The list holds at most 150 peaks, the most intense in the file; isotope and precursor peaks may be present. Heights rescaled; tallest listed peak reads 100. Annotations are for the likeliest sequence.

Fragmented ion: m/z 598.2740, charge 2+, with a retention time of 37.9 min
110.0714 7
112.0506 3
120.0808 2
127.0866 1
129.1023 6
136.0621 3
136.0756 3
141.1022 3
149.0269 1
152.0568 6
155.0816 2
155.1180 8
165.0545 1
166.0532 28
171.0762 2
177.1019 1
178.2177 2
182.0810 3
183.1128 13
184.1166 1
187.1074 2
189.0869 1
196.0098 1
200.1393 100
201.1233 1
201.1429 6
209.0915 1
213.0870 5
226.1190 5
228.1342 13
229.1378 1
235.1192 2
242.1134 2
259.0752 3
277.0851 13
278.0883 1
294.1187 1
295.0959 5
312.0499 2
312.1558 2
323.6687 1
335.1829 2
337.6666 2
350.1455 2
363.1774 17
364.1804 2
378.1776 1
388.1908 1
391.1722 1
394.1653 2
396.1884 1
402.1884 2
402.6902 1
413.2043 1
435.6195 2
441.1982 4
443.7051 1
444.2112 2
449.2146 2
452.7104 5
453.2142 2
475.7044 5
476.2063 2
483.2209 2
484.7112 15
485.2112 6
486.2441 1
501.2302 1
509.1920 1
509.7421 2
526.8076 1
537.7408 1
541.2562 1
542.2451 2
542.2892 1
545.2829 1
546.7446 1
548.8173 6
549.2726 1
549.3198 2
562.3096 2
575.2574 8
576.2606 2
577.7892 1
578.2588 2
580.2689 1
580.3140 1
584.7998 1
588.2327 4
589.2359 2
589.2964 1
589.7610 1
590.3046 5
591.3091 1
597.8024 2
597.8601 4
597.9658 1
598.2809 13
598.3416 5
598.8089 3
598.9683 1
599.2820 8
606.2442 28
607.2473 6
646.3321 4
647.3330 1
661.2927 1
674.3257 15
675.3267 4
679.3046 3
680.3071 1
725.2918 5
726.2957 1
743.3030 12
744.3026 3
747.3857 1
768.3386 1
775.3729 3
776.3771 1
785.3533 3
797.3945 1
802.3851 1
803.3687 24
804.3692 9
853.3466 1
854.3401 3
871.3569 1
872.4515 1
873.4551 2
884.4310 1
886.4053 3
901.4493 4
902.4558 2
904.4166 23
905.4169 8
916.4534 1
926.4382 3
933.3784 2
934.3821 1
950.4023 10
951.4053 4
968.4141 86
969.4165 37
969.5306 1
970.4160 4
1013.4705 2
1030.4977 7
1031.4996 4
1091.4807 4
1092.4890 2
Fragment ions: y1 (166.0532); y2 (295.0959); y3 (394.1653); y4 (509.1920); y5 (606.2442); y6 (743.3030); y7 (871.3569); y8 (968.4141); y8^2+ (484.7112); y9^2+ (541.2562); b2 (228.1342); b5 (590.3046); b7 (802.3851); b8 (901.4493); b9 (1030.4977); y2-H2O (277.0851); y5-CH4SO (542.2451); y5-H2O (588.2327); y6-CH4SO (679.3046); y6-H2O (725.2918); y7-H2O (853.3466); y7-NH3 (854.3401); y8-CH4SO (904.4166); y8-H2O (950.4023); y8-CH4SO^2+ (452.7104); y8-H2O^2+ (475.7044); b7-NH3 (785.3533); b8-NH3 (884.4310); b9-NH3 (1013.4705); a2 (200.1393); a5 (562.3096); a8 (873.4551); precursor-NH3^2+ (589.7610); int. PD (213.0870); int. PQ (226.1190); int. HP (235.1192); int. PDV (312.1558); int. HPD (350.1455); int. PQH (363.1774); int. PDVE (441.1982); int. HPDV (449.2146); int. PQHPD (575.2574); int. PQHPDV (674.3257); imm. H (110.0714); a2 M+1 (201.1429); b2 M+1 (229.1378); y2-H2O M+1 (278.0883); int. PQH M+1 (364.1804); y8-CH4SO^2+ M+1 (453.2142); y8-H2O^2+ M+1 (476.2063); y8^2+ M+1 (485.2112); int. PQHPD M+1 (576.2606); y5-H2O M+1 (589.2359); b5 M+1 (591.3091); y5 M+1 (607.2473); int. PQHPDV M+1 (675.3267); y6-CH4SO M+1 (680.3071); y6-H2O M+1 (726.2957); y6 M+1 (744.3026); b8 M+1 (902.4558); y8-CH4SO M+1 (905.4169); y8-H2O M+1 (951.4053); y8 M+1 (969.4165); y8 M+2 (970.4160); b9 M+1 (1031.4996)
Potential peptides:
1) NLPQHPDVEM[Oxidation] | almost certain
PTMs: oxidation on M10; Precursor error: -0.4 ppm; Protein: Ubiquitin-conjugating enzyme E2 Q1 (UBE2Q1, Q7Z7E8); Location: 161-170; Organism: Homo sapiens; Precursor neutral mass: 1194.533 Da; Residues the ladder does not order: none

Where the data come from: The material is from Homo sapiens. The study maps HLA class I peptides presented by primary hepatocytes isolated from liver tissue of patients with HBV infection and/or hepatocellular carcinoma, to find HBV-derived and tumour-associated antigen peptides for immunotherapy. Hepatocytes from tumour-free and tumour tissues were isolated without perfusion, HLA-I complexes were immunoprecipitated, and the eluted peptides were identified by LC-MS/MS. The sample: extract: HLA-I bound peptides (immunoprecipitation). Was there a digestion step? No, the peptides were measured without protease treatment. Instrument and fragmentation method: Orbitrap Fusion Lumos, HCD.